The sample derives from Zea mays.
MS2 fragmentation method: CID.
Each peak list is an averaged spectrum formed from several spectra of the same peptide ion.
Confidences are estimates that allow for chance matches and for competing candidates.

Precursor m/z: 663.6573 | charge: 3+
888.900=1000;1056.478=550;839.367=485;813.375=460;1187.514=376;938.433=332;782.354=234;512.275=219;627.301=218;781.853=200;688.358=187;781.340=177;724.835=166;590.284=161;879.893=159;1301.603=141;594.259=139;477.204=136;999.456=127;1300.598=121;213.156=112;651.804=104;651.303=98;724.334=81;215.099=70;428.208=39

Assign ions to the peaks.
512.275: y4
627.301: y5
813.375: y6
999.456: y7
1056.478: y8
1187.514: y9
594.259: y9++
1300.598: y10
724.334: y11++
781.853: y12++
839.367: y13++
888.900: y14++
938.433: y15++
213.156: b2
879.893: y14-H2O++
215.099: int VD
782.354: y12++ 13C
1301.603: y10 13C

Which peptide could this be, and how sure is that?
LVVDN[Deamidated]FLMGWWDHVEK [0.99]

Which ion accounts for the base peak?
The peak at m/z 888.900 is assigned to y14++, which represents the last 14 residues (VDNFLMGWWDHVEK), charge 2+.

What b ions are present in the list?
b2.

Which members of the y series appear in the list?
y4, y5, y6, y7, y8, y9, y10, y11, y12, y13, y14 and y15.